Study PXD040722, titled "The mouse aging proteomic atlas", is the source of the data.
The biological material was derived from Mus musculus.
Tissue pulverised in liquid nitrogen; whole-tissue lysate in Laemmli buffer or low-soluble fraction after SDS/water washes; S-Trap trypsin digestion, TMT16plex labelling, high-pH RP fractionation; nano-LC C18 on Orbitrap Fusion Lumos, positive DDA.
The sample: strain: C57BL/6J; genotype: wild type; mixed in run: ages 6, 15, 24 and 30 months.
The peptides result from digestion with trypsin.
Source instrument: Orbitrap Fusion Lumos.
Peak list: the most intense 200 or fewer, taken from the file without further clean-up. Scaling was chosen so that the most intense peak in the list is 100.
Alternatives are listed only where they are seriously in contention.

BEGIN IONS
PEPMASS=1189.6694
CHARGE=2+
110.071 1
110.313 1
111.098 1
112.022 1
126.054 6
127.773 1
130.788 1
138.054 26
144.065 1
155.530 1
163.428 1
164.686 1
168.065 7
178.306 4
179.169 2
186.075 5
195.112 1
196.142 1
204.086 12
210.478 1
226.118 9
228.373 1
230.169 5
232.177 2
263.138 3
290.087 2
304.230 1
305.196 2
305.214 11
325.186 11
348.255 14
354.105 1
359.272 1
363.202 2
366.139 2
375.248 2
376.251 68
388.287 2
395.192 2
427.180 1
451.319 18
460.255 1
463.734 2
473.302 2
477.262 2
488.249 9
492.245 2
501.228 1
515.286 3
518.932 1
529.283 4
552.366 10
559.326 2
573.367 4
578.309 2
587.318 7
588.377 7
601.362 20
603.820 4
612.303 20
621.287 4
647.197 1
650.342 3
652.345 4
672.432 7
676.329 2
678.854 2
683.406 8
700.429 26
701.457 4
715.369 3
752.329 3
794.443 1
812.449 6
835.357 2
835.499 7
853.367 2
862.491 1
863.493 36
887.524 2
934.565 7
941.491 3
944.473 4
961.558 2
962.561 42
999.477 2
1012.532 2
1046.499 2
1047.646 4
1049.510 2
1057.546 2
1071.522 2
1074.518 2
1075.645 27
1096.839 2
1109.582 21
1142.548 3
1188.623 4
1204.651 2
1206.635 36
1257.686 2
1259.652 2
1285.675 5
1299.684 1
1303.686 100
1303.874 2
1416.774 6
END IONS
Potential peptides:
#1 (+304.21)-APQVYVLPPPAEEMTK(+304.21)	99%
Formula: C97[13C]14H178N20[15N]4O30S
Theoretical neutral mass: 2377.3213 Da
Precursor error: +1.3 ppm
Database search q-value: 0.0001
Neutral mass: 2377.324 Da
Fragment ions: internal PP at 195.112; internal PQ at 226.118; internal VY at 263.138; whole tag at 305.214; internal PQV at 325.186; a1+ at 348.255; internal PPPA at 363.202; b1+ at 376.251; internal PPAE at 395.192; internal PAEE at 427.180; y1+ at 451.319; b2+ at 473.302; internal PQVY at 488.249; internal PPPAE at 492.245; y2+ at 552.366; a3+ at 573.367; internal PQVYV at 587.318; b3+ at 601.362; y8++ at 603.820; internal PPPAEE at 621.287; y9++ at 652.345; a4+ at 672.432; y3+ at 683.406; b4+ at 700.429; y4-H2O+ at 794.443; y4+ at 812.449; a5+ at 835.499; b5+ at 863.493; a6+ at 934.565; y5+ at 941.491; b6+ at 962.561; y6+ at 1012.532; a7+ at 1047.646; b7+ at 1075.645; y7+ at 1109.582; y8+ at 1206.635; y9-H2O+ at 1285.675; y9+ at 1303.686; y10+ at 1416.774